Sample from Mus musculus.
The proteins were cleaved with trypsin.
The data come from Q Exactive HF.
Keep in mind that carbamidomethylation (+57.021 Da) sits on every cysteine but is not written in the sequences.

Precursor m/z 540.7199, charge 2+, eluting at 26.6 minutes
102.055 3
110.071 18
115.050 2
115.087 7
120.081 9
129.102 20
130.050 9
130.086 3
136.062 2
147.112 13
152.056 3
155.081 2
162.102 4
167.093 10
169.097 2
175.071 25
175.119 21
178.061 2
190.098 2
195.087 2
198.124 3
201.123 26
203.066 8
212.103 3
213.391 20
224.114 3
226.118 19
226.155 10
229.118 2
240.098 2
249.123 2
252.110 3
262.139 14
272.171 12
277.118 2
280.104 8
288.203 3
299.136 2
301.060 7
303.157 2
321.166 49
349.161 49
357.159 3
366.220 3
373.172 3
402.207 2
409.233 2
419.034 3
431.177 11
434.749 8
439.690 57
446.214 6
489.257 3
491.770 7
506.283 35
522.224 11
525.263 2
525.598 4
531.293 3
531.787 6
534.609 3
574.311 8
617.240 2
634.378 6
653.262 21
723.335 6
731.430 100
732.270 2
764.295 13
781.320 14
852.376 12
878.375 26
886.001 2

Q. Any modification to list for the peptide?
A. Nope.

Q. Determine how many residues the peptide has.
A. The peptide has 9 residues.

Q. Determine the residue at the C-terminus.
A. It is lysine (K).

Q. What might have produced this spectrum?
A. DSPQMMEDK
P(correct): 0.99

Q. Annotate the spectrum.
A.
ion	m/z
imm. E	102.055
y1-H2O+	129.102
y1-NH3+	130.086
y1+	147.112
a2+	175.071
b2+	203.066
y2+	262.139
int(PQM)	357.159
y3-H2O+	373.172
y7-NH3++	431.177
y7++	439.690
y4+	522.224
int(PQMME)	617.240
y5+	653.262
int(PQMMED)	732.270
y6-NH3+	764.295
y6+	781.320
y7+	878.375

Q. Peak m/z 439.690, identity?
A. The identity of the m/z 439.690 peak is y7++: the last 7 residues (PQMMEDK), charge 2+.